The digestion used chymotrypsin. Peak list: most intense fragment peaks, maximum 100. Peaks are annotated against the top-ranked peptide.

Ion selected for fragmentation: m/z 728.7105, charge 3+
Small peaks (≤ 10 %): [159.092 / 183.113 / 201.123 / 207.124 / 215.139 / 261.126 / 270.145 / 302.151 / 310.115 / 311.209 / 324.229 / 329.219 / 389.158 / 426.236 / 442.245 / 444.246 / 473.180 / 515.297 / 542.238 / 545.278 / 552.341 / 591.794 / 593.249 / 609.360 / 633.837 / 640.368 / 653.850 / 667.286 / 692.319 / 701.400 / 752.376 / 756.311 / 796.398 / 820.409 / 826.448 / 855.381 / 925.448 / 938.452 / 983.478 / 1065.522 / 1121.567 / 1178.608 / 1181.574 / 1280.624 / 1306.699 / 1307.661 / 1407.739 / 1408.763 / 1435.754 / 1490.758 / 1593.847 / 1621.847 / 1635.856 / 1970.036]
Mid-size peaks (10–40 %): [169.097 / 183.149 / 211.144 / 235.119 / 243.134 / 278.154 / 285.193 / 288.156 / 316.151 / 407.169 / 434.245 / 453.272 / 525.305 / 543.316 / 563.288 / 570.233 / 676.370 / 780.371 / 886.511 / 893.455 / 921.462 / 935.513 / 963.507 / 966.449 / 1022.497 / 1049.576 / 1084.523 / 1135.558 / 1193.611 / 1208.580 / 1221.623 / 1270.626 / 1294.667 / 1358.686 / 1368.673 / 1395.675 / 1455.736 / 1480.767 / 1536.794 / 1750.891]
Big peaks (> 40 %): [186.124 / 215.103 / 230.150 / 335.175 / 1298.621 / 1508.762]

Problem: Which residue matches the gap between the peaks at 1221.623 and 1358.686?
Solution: gap=137.063; residue=histidine (H); residue mass=137.059

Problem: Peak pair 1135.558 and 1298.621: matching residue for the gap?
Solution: The gap comes to 163.063. The residue that fits is tyrosine (Y), residue mass 163.063.

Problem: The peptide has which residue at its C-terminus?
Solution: M, methionine.

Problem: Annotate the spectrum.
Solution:
159.09,immonium W
183.11,int VT-H2O
183.15,int PL-CO
186.12,int GK
201.12,int VT
207.12,int PH-CO
211.14,int PL
215.10,b2
215.14,int IE-CO
230.15,int TK
235.12,int PH
243.13,int IE
261.13,y2-NH3
278.15,y2
285.19,int VGK
288.16,a3
310.12,int HGD
311.21,int VTK-H2O
316.15,b3
324.23,int PLI
329.22,int VTK
335.18,y3
407.17,int PHGD
426.24,b4-H2O
434.25,y4
444.25,b4
453.27,int PLIE
473.18,int HGDY
515.30,int TKVW
525.31,b5-H2O
543.32,b5
545.28,y5-H2O
552.34,int PLIEV
563.29,y5
570.23,int PHGDY
609.36,int PLIEVG
667.29,int PHGDYP
676.37,y6
826.45,b7
886.51,y8
935.51,a8
963.51,b8
1049.58,y9
1135.56,b10
1221.62,y11
1270.63,a11
1280.62,b11-H2O
1298.62,b11
1358.69,y12
1395.68,b12
1455.74,y13
1480.77,a13
1490.76,b13-H2O
1508.76,b13
1593.85,a14
1621.85,b14
1750.89,b15
1970.04,y17

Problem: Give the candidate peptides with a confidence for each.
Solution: DVTKVWPHGDYPLIEVGKM (confident, 99%)

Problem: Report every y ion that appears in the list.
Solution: y2, y3, y4, y5, y6, y8, y9, y11, y12, y13 and y17.

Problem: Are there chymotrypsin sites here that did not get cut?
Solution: 1, on the C-terminal side of L13.

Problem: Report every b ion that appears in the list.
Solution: b2, b3, b4, b5, b7, b8, b10, b11, b12, b13, b14 and b15.

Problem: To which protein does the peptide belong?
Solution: Catalase-2 (ctl-1, O61235), residues 294 to 312 (shared; other genes: 2).